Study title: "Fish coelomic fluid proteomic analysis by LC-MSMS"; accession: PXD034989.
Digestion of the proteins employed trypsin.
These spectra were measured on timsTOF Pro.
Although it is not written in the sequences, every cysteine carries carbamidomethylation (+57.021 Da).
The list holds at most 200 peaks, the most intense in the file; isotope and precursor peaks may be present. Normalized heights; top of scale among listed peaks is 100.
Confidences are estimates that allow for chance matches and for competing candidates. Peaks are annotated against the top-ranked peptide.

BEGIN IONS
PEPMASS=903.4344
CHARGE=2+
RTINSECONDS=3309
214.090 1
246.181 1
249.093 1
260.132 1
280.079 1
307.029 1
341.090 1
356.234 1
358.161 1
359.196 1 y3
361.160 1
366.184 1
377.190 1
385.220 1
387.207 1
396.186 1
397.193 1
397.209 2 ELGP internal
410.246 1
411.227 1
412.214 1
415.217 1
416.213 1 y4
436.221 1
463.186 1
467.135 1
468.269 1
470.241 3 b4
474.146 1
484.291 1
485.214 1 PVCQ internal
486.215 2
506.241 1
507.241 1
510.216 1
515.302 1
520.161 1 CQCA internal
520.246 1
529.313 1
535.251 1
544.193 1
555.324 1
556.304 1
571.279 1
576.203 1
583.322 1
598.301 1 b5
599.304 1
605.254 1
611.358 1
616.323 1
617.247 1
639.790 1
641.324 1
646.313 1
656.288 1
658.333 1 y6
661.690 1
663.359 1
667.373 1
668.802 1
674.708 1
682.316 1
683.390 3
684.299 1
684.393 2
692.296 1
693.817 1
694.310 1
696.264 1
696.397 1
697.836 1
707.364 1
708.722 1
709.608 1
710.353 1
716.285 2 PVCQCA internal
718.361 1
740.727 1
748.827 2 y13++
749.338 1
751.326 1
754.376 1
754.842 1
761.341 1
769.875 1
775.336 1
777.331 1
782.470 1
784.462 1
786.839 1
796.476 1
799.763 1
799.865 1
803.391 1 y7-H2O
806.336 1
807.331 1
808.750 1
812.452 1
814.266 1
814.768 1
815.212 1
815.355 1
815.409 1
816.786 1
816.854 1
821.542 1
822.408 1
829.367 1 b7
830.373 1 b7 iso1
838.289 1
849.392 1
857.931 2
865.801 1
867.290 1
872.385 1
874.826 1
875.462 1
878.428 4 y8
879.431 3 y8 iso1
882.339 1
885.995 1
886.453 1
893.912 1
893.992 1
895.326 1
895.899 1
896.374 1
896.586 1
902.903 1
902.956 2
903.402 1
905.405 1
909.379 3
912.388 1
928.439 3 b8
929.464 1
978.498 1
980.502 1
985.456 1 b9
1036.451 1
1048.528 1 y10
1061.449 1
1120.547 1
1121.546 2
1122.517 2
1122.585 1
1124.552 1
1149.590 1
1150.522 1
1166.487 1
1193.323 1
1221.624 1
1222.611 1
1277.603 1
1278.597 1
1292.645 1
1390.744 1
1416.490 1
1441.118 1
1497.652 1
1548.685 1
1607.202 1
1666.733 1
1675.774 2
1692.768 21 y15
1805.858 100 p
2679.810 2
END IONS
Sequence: IPVCQCAVGYELGPDK (confidence 99%)
Monoisotopic mass: 1804.8488 Da
Error: +3.0 ppm
Bond coverage: 11 of 15
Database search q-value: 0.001
Neutral mass: 1804.854 Da